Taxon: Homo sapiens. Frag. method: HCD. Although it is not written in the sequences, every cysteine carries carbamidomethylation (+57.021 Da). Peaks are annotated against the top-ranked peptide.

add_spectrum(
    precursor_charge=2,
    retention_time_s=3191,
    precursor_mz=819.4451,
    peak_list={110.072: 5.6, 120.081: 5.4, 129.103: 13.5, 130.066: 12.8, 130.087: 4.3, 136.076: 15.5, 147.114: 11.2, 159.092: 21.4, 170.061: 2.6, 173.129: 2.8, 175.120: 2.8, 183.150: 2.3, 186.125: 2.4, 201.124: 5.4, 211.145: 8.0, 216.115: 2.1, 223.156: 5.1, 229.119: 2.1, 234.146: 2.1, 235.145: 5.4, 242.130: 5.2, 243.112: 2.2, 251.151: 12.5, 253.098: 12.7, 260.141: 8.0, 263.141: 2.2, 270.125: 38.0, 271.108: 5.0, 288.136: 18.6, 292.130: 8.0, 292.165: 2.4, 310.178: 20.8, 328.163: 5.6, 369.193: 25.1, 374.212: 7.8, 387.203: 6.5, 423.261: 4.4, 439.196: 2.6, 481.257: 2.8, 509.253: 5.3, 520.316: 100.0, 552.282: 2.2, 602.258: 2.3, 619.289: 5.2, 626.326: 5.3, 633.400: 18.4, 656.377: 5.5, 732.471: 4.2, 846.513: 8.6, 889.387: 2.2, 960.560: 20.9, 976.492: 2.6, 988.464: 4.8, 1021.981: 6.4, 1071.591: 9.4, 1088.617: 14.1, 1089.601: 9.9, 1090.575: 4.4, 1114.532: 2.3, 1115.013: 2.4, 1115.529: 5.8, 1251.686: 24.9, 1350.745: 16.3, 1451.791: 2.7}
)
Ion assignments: 147.114 y1 +K; 310.178 y2 +Y; 423.261 y3 +L; 520.316 y4 +P; 633.400 y5 +L; 732.471 y6 +V; 846.513 y7 +N; 960.560 y8 +N; 1088.617 y9 +Q; 1251.686 y10 +Y; 1350.745 y11 +V; 1451.791 y12 +T; 288.136 b2 +WT; 387.203 b3 +V; 129.103 y1-18; 130.087 y1-17; 292.165 y2-18; 1071.591 y9-17; 270.125 b2-18; 369.193 b3-18; 889.387 b7-17; 988.464 b8-17; 260.141 a2; 173.129 internal TV-28; 183.150 internal LP-28; 201.124 internal TV; 211.145 internal LP; 235.145 internal VY-28; 243.112 internal QN; 263.141 internal VY; 292.130 internal YQ; 328.163 internal NNV; 374.212 internal PLY; 136.076 Y immonium; 159.092 W immonium
Call: WTVYQNNVLPLYK
Reliability: very high, 99%
Lower-ranked matches: none close
PTMs: none
Theoretical neutral mass: 1636.8613 Da
Precursor error: +8.7 ppm
From protein: Glycogenin-2 (GYG2, O15488)
Protein's organism: Homo sapiens
Neutral mass: 1636.876 Da